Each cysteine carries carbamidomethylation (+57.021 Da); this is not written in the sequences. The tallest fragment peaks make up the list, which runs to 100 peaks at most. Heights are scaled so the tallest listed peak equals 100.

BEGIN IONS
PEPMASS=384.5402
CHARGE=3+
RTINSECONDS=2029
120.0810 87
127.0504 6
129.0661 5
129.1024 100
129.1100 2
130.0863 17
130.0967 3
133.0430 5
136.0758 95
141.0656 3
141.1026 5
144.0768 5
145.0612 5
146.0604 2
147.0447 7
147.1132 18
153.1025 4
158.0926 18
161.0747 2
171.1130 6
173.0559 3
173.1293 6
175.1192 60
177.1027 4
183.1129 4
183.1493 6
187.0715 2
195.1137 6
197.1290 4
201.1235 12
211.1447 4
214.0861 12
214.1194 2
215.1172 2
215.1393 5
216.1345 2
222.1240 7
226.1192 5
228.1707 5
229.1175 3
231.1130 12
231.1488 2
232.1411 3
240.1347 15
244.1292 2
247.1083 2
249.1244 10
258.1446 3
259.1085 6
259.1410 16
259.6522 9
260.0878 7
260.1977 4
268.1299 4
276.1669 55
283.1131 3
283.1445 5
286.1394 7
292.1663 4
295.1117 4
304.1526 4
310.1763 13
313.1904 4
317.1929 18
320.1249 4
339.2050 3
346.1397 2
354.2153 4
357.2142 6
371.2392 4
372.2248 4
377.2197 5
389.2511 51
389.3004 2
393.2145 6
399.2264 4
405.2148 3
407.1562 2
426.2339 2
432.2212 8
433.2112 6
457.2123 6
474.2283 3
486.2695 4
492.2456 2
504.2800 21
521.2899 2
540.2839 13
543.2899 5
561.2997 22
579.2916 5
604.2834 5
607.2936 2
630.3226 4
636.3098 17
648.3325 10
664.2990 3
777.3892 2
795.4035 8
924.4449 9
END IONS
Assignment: VKEFSGDLTR
How sure: 0.99
Could also be: nothing close
Share of listed intensity explained: 41%
Backbone bonds with an ion: 8 of 9
Protein match: ATP-dependent protease subunit HslV (hslV, P61478)
Location: 71-80
Protein's organism: Treponema denticola
Precursor neutral mass: 1150.599 Da
Fragment matches: 120.0810 imm. F, 175.1192 y1, 276.1669 y2, 389.2511 y3, 561.2997 y5, 504.2800 b4, 158.0926 y1-NH3, 259.1410 y2-NH3, 648.3325 b6, 924.4449 y8, 795.4035 y7, 260.0878 int. SGD, 286.1394 int. GDL, 357.2142 b3, 228.1707 b2, 543.2899 y5-H2O, 371.2392 y3-H2O, 486.2695 b4-H2O, 630.3226 b6-H2O, 211.1447 b2-NH3, 372.2248 y3-NH3, 405.2148 int. KEF, 339.2050 b3-H2O, 244.1292 b4-NH3++, 777.3892 y7-H2O, 492.2456 int. KEFS, 407.1562 int. FSGD

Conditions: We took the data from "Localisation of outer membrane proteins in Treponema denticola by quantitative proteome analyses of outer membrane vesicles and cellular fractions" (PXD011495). Taxonomy: Treponema denticola ATCC 35405. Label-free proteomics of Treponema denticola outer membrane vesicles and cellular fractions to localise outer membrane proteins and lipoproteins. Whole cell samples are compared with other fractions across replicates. Sample conditions: strain: ATCC 35405. The proteins had been digested by trypsin. The peptide ions were fragmented by HCD; the mass spectrometer was Q Exactive.